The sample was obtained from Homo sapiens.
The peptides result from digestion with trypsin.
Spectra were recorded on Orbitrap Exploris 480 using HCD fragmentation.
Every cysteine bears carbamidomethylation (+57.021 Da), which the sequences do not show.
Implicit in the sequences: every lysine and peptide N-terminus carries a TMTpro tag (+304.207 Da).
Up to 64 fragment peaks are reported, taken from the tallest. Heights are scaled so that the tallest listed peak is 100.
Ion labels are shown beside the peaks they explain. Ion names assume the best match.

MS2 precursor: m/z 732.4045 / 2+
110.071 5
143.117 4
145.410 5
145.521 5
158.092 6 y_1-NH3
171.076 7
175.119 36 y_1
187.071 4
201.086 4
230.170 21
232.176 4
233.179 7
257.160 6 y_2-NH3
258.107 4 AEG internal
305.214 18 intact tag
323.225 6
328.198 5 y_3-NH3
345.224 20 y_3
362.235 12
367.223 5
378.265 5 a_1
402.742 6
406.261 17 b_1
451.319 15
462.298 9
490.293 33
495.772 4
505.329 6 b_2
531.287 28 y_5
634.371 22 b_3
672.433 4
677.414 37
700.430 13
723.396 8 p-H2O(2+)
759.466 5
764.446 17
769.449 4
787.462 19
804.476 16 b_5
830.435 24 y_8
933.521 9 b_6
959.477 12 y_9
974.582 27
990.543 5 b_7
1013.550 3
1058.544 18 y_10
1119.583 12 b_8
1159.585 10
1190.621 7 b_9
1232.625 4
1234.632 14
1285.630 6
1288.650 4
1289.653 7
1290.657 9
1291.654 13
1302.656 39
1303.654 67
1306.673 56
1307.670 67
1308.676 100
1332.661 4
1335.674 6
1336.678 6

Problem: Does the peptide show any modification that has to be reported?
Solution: No, none.

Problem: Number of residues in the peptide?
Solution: Residue count: 11.

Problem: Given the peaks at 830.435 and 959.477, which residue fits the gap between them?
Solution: It works out to 129.042, which fits glutamate (E) (residue mass 129.043).

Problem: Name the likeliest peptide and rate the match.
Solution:
#1 TVEVAEGEAVR	0.99
Probable second peptide in the scan: GQPLSPEK, charge 2, m/z 732.44; its peaks: y_1 451.319, b_2 490.293, y_3 677.414, b_4 700.430, y_4 764.446, b_5 787.462, y_6 974.582, b_7 1013.550